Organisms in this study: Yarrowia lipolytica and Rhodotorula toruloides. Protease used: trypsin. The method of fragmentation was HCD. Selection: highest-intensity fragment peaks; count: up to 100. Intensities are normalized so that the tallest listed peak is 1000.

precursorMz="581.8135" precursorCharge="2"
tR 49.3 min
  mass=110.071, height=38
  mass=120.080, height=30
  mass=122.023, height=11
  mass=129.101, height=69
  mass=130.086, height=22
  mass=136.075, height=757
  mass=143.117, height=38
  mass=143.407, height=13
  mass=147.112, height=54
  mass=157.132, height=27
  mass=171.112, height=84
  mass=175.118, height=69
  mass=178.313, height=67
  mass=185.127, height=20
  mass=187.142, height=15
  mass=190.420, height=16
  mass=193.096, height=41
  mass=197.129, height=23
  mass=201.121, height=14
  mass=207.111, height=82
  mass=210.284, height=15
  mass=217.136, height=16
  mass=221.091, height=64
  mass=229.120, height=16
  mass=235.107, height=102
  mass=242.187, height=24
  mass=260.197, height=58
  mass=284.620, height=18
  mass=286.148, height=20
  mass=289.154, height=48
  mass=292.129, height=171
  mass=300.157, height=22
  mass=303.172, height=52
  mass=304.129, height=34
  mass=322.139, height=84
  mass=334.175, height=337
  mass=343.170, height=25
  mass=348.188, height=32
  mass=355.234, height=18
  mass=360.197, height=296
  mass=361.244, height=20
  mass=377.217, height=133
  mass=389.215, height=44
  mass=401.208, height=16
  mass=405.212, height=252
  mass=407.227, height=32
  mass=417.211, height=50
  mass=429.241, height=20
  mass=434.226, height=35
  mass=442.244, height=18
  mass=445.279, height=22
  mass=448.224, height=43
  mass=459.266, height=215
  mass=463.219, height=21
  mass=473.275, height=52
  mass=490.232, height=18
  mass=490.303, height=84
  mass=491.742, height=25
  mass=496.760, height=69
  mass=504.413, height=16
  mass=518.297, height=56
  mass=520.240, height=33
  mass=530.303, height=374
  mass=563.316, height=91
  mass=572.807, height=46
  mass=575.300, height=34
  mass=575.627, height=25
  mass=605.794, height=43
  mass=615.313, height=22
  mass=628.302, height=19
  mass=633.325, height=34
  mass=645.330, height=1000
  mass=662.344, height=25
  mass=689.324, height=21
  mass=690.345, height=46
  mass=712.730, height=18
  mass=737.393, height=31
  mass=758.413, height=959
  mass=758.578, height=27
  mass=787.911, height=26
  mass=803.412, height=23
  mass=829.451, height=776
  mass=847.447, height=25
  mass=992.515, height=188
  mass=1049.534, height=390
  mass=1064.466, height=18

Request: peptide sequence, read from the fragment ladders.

The precursor sits at m/z 581.8135 with charge 2+, so the neutral mass is 1161.612 Da.

Series: y; read from: C-terminus; start: water plus a proton (19.018):
y1 175.118: +156.100 = R
y3 360.197: +185.079 = a gap that may be A + N, or G + Q (this step gives no order)
y4 459.266: +99.069 = V
y5 530.303: +71.037 = A
y6 645.330: +115.027 = D
y7 758.413: +113.083 = L/I
y8 829.451: +71.038 = A
y9 992.515: +163.064 = Y
y10 1049.534: +57.019 = G
Whole peptide (MH+) minus the last y ion: 113.09 = L/I

In the b series, reading runs from the N-terminus and begins at a proton (1.007):
b2 171.112: +170.105 = a gap that may be A + V, or G + L/I (this step gives no order)
b3 334.175: +163.063 = Y
b4 405.212: +71.037 = A
b5 518.297: +113.085 = L/I
b6 633.325: +115.028 = D

Result: LGYALDAV[gap 185.079]R, incomplete where a mass is shown. Mass does not tell L from I, so L stands for either.

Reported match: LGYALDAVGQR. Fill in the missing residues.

GQ accounts for the 185.079 gap (calc. 185.080).
Total: 1161.614 Da calculated, 1161.612 Da from the precursor.

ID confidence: 0.99
Assigned peaks:
175.118	y1
360.197	y3
459.266	y4
530.303	y5
645.330	y6
758.413	y7
829.451	y8
992.515	y9
496.760	y9^2
1049.534	y10
171.112	b2
334.175	b3
405.212	b4
518.297	b5
633.325	b6
286.148	y2-NH3
343.170	y3-NH3
442.244	y4-NH3
628.302	y6-NH3
615.313	b6-H2O
143.117	a2
377.217	a4
490.303	a5
572.807	parent-H2O^2
157.132	AL-CO internal
185.127	AL internal
193.096	GY-CO internal
201.121	LD-CO internal
207.111	YA-CO internal
221.091	GY internal
229.120	LD internal
235.107	YA internal
292.129	GYA internal
300.157	ALD internal
348.188	YAL internal
463.219	YALD internal
136.075	imm. Y